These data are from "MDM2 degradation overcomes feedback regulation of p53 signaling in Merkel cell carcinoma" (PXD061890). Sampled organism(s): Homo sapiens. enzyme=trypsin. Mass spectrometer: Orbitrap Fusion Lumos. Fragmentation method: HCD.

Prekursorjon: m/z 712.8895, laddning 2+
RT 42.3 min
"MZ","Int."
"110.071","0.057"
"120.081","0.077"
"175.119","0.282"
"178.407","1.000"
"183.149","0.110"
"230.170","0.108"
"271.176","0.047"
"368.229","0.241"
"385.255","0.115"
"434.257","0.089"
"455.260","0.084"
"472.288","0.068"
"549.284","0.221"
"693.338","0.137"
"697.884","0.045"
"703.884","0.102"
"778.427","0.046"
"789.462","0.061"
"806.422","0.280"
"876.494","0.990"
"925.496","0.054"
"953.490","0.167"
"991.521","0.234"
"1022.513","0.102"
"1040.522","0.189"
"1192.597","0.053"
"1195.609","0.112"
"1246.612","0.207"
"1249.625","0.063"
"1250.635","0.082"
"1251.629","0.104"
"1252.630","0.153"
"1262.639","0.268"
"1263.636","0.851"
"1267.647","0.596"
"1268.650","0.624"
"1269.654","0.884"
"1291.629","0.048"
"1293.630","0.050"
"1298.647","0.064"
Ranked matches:
#1 [+304.2071]-EDSGLFSPIR	0.99
Modified residues: a TMTpro tag on the N-terminus | Theoretical neutral mass: 1423.7632 Da | Share of listed intensity explained: 40% | Protein match: A-kinase anchor protein 11 (AKAP11, Q9UKA4) | Observed mass: 1423.764 Da
Annotated peaks: {"120.081": "F immonium", "175.119": "y1", "271.176": "y2-NH3", "368.229": "y3-NH3", "385.255": "y3", "434.257": "b1", "455.260": "y4-NH3", "472.288": "y4", "549.284": "b2", "693.338": "b4", "703.884": "parent-H2O^2", "778.427": "a5", "789.462": "y7", "806.422": "b5", "876.494": "y8", "925.496": "a6", "953.490": "b6", "991.521": "y9", "1022.513": "b7-H2O", "1040.522": "b7"}